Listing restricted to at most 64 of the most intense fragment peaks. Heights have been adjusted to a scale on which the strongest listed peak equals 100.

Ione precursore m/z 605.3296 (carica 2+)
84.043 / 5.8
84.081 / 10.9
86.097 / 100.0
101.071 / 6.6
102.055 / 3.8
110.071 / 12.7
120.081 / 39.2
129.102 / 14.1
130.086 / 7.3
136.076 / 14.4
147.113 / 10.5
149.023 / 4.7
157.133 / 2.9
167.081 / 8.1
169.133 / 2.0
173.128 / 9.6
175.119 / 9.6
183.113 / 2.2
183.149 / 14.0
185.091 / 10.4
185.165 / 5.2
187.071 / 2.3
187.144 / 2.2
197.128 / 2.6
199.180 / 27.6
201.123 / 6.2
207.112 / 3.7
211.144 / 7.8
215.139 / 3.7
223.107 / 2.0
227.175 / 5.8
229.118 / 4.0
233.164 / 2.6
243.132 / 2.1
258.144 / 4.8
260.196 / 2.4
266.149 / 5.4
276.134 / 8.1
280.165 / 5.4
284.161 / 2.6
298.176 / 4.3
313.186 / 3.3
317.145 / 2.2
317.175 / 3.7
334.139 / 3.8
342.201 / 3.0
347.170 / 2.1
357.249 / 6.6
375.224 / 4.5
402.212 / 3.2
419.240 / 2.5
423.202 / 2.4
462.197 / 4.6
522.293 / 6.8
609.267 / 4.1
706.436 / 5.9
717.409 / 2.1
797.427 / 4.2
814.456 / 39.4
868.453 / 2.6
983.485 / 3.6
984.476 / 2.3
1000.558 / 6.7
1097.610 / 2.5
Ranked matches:
* LLDAFQFVEK (secure)
Modified residues: none; Share of listed intensity explained: 55%; Backbone bonds with an ion: 6 of 9; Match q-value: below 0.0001
Annotated peaks: 147.113: y1+ | 375.224: y3+ | 522.293: y4+ | 797.427: y6+ | 868.453: y7+ | 983.485: y8+ | 227.175: b2+ | 342.201: b3+ | 129.102: y1-H2O+ | 130.086: y1-NH3+ | 258.144: y2-H2O+ | 199.180: a2+ | 187.071: internal-DA | 201.123: internal-LD-CO | 229.118: internal-LD | 276.134: internal-FQ | 334.139: internal-DAF | 347.170: internal-AFQ | 423.202: internal-FQF | 462.197: internal-DAFQ | 84.081: imm. K-NH3 | 86.097: imm. L/I | 101.071: imm. Q | 102.055: imm. E | 120.081: imm. F

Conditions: Organism(s): Schistosoma mansoni. Recorded for this sample: material: male posterior third (back end); time: adult, 45 days after mouse infection; sex: male. The sample was digested using trypsin.